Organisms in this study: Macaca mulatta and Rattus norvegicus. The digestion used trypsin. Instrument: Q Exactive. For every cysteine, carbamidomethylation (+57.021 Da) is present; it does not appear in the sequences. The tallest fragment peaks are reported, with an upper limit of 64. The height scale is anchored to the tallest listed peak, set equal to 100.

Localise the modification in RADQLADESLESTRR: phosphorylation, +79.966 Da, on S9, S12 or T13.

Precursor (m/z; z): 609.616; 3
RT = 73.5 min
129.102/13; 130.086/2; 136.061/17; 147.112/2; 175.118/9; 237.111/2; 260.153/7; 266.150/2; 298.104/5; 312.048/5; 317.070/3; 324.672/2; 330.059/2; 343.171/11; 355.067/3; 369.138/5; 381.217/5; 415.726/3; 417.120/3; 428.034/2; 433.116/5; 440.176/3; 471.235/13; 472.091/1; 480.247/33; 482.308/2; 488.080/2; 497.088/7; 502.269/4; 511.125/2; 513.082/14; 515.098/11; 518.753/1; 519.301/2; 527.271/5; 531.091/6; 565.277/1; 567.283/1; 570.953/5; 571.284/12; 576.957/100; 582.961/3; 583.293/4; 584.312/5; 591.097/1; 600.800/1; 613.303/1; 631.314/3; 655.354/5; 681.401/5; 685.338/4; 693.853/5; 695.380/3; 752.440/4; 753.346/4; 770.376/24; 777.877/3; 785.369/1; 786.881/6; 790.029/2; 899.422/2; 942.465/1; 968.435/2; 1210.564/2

The signal assigned to y4 2+ at 260.153, y6 2+ at 381.217 and y4 at 519.301 is compatible with S9 and not with S12. On the basis of y4 2+ at 260.153, y6 2+ at 381.217 and y4 at 519.301, the site that fits is S9, not T13. S9 is the modified position, so the peptide reads RADQLADES(+79.97)LESTRR.

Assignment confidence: near certain
Peaks accounted for:
  175.118 y1
  260.153 y4 2+
  324.672 y5 2+
  343.171 b3
  381.217 y6 2+
  415.726 y7-H3PO4 2+
  471.235 b4
  480.247 y8-H3PO4 2+
  502.269 y4-NH3
  519.301 y4
  567.283 b5-NH3
  576.957 parent-H3PO4 3+
  584.312 b5
  631.314 y5-NH3
  655.354 b6
  693.853 y12-H3PO4 2+
  753.346 b7-NH3
  770.376 b7
  777.877 b14-H3PO4 2+
  786.881 y14-H3PO4 2+
  899.422 b8
  968.435 b9-H3PO4
  1210.564 b11-H3PO4